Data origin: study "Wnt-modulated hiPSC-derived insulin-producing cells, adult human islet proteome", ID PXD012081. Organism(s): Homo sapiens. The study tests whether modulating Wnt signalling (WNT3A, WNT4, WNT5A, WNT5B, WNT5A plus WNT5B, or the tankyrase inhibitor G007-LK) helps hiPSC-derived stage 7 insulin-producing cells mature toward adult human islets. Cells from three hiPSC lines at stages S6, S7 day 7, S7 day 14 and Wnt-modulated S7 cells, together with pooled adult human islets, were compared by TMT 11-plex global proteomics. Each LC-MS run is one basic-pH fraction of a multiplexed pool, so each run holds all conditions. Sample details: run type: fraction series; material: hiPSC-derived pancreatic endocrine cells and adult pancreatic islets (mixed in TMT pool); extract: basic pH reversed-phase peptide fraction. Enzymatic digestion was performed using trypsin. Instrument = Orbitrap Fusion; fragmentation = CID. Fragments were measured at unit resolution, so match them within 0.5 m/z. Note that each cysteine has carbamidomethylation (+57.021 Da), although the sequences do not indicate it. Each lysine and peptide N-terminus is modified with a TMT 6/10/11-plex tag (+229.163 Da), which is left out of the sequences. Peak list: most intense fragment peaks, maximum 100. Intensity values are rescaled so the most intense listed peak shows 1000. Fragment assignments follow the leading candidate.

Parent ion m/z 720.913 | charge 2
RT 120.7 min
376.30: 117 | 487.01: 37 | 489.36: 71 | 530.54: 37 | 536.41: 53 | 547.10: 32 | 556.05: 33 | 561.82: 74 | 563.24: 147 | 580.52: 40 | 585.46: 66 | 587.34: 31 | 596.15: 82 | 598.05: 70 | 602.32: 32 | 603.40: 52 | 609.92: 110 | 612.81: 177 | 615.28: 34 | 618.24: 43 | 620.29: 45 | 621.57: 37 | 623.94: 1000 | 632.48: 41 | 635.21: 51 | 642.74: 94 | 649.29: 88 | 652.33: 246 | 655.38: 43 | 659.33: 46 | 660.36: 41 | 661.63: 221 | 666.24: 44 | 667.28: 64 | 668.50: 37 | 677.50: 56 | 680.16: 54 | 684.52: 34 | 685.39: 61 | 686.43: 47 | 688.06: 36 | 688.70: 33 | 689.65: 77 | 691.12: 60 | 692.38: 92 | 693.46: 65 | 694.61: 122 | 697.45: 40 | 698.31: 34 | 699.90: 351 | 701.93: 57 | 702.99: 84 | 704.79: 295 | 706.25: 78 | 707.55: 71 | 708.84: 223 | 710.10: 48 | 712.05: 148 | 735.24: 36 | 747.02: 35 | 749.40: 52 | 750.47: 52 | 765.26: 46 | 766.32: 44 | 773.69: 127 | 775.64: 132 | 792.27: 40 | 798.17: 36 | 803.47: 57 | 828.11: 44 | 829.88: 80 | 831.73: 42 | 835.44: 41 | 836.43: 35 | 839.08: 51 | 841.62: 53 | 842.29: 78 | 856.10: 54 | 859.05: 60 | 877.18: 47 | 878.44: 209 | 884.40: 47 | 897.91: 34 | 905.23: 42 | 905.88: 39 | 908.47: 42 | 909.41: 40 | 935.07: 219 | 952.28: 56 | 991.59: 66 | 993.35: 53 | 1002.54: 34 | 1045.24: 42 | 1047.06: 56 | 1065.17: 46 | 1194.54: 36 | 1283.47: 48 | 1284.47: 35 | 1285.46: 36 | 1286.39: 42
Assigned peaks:
376.30,y1 +K
489.36,y2 +L
602.32,y3 +L
878.44,y5 +EF
563.24,b3 +SMD
692.38,b4 +E
585.46,y3-NH3
712.05,precursor-H2O^2
Ranking: {"SMDEFLLK": 0.90}
Calculated mass: 1439.8100 Da
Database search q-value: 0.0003
Organism: Homo sapiens